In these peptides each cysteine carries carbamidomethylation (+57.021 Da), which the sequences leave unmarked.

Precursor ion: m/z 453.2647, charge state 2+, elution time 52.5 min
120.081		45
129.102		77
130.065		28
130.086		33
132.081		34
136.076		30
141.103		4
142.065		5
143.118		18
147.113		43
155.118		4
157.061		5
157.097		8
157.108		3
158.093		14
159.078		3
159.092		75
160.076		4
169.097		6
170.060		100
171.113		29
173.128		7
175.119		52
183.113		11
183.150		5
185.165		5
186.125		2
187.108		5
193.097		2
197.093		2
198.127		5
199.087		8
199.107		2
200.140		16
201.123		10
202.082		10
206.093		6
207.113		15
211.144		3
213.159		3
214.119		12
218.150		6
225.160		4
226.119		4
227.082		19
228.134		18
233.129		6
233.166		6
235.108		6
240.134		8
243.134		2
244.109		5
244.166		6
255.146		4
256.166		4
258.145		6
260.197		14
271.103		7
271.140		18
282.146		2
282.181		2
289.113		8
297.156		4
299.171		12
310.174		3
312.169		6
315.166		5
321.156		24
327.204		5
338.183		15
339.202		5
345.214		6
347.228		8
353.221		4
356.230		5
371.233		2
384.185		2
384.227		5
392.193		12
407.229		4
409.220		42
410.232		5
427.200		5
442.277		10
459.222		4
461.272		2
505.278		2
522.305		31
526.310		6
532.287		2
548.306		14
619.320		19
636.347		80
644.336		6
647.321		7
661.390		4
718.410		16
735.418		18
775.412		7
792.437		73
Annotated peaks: 175.12 (y_1), 338.18 (y_2), 409.22 (y_3), 522.31 (y_4), 636.35 (y_5), 735.42 (y_6), 792.44 (y_7), 171.11 (b_2), 384.23 (b_4), 157.11 (y_1-H2O), 158.09 (y_1-NH3), 321.16 (y_2-NH3), 392.19 (y_3-NH3), 505.28 (y_4-NH3), 619.32 (y_5-NH3), 775.41 (y_7-NH3), 143.12 (a_2), 356.23 (a_4), 271.14 (internal GVN), 299.17 (internal NLA), 327.20 (internal VNL), 136.08 (imm. Y)
First choice: LGVNLAYR
Certainty: confident
Mods: none
Calculated monoisotopic mass: 904.5131 Da
Intensity explained: 37%
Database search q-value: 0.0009
Peptide ends: one end was not made by the enzyme
Residues the ladder does not order: none

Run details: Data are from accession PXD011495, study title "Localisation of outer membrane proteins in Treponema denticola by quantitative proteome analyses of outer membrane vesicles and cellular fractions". The material is from Treponema denticola ATCC 35405. Sample details: strain: ATCC 35405. Proteolytic enzyme: trypsin. The mass spectrometer used was Q Exactive, with HCD as the fragmentation method.